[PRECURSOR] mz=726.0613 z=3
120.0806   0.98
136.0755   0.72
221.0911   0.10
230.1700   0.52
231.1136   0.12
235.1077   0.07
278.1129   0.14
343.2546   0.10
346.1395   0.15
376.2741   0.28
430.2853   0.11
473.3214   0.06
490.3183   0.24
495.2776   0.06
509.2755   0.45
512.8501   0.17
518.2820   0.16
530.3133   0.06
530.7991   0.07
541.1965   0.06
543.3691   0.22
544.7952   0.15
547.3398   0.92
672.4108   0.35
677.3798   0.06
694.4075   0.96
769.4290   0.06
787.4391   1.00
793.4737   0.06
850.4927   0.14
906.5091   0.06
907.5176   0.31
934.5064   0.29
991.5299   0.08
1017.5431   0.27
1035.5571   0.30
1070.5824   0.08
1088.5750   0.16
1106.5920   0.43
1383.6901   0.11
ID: (+229.16)-LSIEDFTAYGGVFGNK(+229.16) - 99%
PTMs: a TMT 6/10/11-plex tag on the N-terminus and a TMT 6/10/11-plex tag on K16
Chemical formula: C95[13C]8H156N20[15N]2O29
Monoisotopic mass: 2175.1618 Da
Matched intensity: 86%
Cleavages seen: 15 of 15
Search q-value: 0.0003
Protein: V-type proton ATPase subunit S1 (ATP6AP1, Q15904)
Location: 97-112
Species: Homo sapiens
Order not fixed by the main ion series: none
Peak annotations:
120.0806   0.98 [F immonium]
136.0755   0.72 [Y immonium]
221.0911   0.10 [internal YG]
230.1700   0.52 [cleaved tag]
231.1136   0.12 [unknown]
235.1077   0.07 [internal AY]
278.1129   0.14 [internal YGG]
343.2546   0.10 [b1]
346.1395   0.15 [unknown]
376.2741   0.28 [y1]
430.2853   0.11 [b2]
473.3214   0.06 [unknown]
490.3183   0.24 [y2]
495.2776   0.06 [unknown]
509.2755   0.45 [unknown]
512.8501   0.17 [unknown]
518.2820   0.16 [unknown]
530.3133   0.06 [y3-NH3]
530.7991   0.07 [unknown]
541.1965   0.06 [unknown]
543.3691   0.22 [b3]
544.7952   0.15 [unknown]
547.3398   0.92 [y3]
672.4108   0.35 [b4]
677.3798   0.06 [y4-NH3]
694.4075   0.96 [y4]
769.4290   0.06 [b5-H2O]
787.4391   1.00 [b5]
793.4737   0.06 [y5]
850.4927   0.14 [y6]
906.5091   0.06 [a6]
907.5176   0.31 [y7]
934.5064   0.29 [b6]
991.5299   0.08 [unknown]
1017.5431   0.27 [b7-H2O]
1035.5571   0.30 [b7]
1070.5824   0.08 [y8]
1088.5750   0.16 [b8-H2O]
1106.5920   0.43 [b8]
1383.6901   0.11 [b11]

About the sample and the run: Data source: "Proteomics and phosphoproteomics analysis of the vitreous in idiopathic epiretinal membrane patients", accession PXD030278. organism=Homo sapiens. Experimental condition: material: vitreous humor. Proteolysis was carried out with trypsin. Setup: Orbitrap Exploris 480, HCD.